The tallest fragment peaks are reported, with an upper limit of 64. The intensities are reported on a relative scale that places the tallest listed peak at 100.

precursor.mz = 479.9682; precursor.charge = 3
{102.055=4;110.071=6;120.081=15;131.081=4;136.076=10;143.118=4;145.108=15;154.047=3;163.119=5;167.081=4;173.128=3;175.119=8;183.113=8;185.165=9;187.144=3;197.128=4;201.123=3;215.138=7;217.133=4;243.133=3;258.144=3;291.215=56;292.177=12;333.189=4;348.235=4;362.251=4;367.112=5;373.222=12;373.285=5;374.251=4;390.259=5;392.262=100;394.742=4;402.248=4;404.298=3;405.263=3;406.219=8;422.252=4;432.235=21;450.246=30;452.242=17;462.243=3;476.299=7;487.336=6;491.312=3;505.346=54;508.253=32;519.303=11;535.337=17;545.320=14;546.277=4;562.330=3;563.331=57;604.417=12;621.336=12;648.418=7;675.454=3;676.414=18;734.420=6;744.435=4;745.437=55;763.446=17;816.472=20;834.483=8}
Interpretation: [+144.1021]-FGTLLSAVITK[+144.1021] (99%)
Modifications: an iTRAQ 4-plex tag on the N-terminus and an iTRAQ 4-plex tag on K11; Theoretical neutral mass: 1436.8846 Da; Matched intensity: 72%; Cleavages seen: 9 of 10; Protein: E3 ubiquitin-protein ligase RNF213 (Rnf213, E9Q555); Location: 998-1008; Species: Mus musculus; Observed mass: 1436.883 Da
Identified fragments:
F immonium 120.081
intact tag 145.108
int(LS-CO) 173.128
int(LS-H2O) 183.113
int(TL-CO) 187.144
int(TL-H2O) 197.128
int(LS) 201.123
int(TL) 215.138
int(SAV) 258.144
y1 291.215
b1 292.177
y2-H2O 374.251
y2 392.262
a3 422.252
b3-H2O 432.235
b3 450.246
y3-H2O 487.336
y3 505.346
a4 535.337
b4-H2O 545.320
b4 563.331
y4 604.417
a5 648.418
y5 675.454
b5 676.414
b6-H2O 745.437
b6 763.446
b7-H2O 816.472
b7 834.483

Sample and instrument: The sample under study is from Mus musculus. Recorded for this sample: material: sperm; itraq mix: Cmtm4 knockout and wild type. Peptides were produced with trypsin as the protease. Spectra were acquired on Q Exactive.